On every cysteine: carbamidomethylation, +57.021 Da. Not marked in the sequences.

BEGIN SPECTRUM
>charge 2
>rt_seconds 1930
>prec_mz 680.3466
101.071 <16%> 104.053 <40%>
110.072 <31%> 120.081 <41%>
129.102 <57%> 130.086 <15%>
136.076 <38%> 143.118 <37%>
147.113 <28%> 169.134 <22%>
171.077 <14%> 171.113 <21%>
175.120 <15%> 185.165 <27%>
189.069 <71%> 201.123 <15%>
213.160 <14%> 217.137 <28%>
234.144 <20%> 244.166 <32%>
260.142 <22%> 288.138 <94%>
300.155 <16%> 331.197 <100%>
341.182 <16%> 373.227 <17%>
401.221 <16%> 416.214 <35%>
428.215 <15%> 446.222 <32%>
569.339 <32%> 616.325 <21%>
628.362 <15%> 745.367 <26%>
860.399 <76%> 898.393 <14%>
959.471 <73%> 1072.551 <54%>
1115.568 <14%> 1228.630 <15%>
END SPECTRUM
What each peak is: 147.113 y1 +K; 234.144 y2 +S; 331.197 y3 +P; 446.222 y4 +D; 616.325 y6 +GI; 745.367 y7 +E; 860.399 y8 +D; 959.471 y9 +V; 1072.551 y10 +L; 1228.630 y12 +GV; 189.069 b2 +MG; 288.138 b3 +V; 401.221 b4 +L; 129.102 y1-H2O; 130.086 y1-NH3; 428.215 y4-H2O; 300.155 y6-NH3²⁺; 260.142 a3; 373.227 a4; 143.118 int(GI-CO); 171.113 int(GI); 185.165 int(VL-CO); 213.160 int(VL); 104.053 Imm-M
Shortlist: {"MGVLVDEGIDPSK": 0.99}
Modifications: none
Molecular formula: C58H98N14O21S
Monoisotopic mass: 1358.6752 Da
Precursor error: +2.6 ppm
Explained intensity: 71%
Bond coverage: 11 of 12
Stretches of unproven order: G8-I9

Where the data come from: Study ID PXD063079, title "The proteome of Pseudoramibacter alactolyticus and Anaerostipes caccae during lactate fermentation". Species listed for the study: Anaerostipes caccae and Pseudoramibacter alactolyticus. Recorded for this sample: material: cells; time: mid-exponential phase. The proteins had been digested by trypsin. Fragment spectra were generated by HCD and measured on Q Exactive.